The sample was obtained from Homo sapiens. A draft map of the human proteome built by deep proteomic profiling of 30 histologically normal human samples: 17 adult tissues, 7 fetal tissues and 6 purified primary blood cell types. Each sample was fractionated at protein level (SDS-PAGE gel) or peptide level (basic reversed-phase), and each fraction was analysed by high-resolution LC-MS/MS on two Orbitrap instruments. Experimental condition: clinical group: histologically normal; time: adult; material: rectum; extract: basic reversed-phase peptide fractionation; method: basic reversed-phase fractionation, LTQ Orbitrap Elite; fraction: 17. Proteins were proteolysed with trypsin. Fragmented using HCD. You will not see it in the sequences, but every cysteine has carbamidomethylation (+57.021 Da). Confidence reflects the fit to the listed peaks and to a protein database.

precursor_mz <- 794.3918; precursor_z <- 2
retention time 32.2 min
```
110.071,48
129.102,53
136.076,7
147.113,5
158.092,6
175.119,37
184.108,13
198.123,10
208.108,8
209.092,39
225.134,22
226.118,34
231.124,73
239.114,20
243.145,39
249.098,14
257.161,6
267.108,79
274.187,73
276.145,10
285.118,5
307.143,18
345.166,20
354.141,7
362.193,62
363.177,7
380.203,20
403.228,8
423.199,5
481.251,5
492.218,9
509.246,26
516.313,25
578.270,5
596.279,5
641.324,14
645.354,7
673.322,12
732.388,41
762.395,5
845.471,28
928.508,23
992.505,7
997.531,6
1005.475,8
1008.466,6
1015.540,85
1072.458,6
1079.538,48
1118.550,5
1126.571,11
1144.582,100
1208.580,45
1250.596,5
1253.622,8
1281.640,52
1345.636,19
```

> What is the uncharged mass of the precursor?
By the relation M = (m/z − 1.00728) × 2, M is 1586.769 Da.

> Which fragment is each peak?
y(1) (175.119); y(2) (274.187); y(3) (403.228); y(4) (516.313); y(5) (645.354); y(6) (732.388); y(7) (845.471); y(8) (992.505); y(9) (1079.538); y(10) (1208.580); y(11) (1345.636); y(11)++ (673.322); b(2) (243.145); b(3) (380.203); b(4) (509.246); b(5) (596.279); y(1)-NH3 (158.092); y(2)-NH3 (257.161); y(8)-CH4SO (928.508); y(9)-CH4SO (1015.540); y(10)-CH4SO (1144.582); y(11)-CH4SO (1281.640); y(11)-CH4SO++ (641.324); b(2)-H2O (225.134); b(2)-NH3 (226.118); b(3)-H2O (362.193); b(3)-NH3 (363.177); b(4)-NH3 (492.218); b(5)-H2O (578.270); b(9)-CH4SO (1008.466); b(11)-CH4SO (1250.596); a(4) (481.251); prec-CH4SO++ (762.395); internal HE-CO (239.114); internal HE-H2O (249.098); internal HE (267.108); internal HES (354.141); Imm-H (110.071)

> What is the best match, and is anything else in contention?
NKHESM[+15.9949]ISELEVR, 99%

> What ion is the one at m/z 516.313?
At m/z 516.313 the ion is y(4), which denotes the last 4 residues (LEVR), charge 1+.